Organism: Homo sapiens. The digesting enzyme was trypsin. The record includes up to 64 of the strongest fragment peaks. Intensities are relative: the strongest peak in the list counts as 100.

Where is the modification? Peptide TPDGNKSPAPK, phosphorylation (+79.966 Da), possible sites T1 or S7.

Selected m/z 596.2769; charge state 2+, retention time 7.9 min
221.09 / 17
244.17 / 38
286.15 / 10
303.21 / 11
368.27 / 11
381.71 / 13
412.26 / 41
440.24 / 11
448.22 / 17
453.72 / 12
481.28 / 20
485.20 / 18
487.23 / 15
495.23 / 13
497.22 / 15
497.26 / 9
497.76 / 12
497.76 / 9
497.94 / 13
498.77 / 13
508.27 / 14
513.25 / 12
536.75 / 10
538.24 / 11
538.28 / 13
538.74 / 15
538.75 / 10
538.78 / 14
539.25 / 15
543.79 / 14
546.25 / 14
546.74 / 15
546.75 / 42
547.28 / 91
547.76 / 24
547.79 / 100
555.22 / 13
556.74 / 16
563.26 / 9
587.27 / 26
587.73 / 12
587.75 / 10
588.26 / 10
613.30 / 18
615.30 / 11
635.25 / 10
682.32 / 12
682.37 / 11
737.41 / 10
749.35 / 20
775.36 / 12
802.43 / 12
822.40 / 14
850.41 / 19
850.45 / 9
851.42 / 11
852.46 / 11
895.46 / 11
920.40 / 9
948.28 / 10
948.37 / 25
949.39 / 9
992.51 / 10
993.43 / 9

Fits S7, not T1: b5+ at 485.20, y9++ at 497.22 and b6+ at 613.30. The peptide is TPDGNKS[+79.9663]PAPK; the site is S7.

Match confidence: almost certain
Labelled peaks: y2+ 244.17; y4+ 412.26; y9+ 993.43; y9++ 497.22; b5+ 485.20; b6+ 613.30; b9+ 948.37; y5-H3PO4+ 481.28; y9-H3PO4+ 895.46; y10-H3PO4+ 992.51; y10-H2O++ 536.75; b7-H3PO4+ 682.32; b9-H3PO4+ 850.41; p-H3PO4++ 547.28; p-H2O++ 587.27; p-NH3++ 587.75; p-H3PO4++ isotope 547.79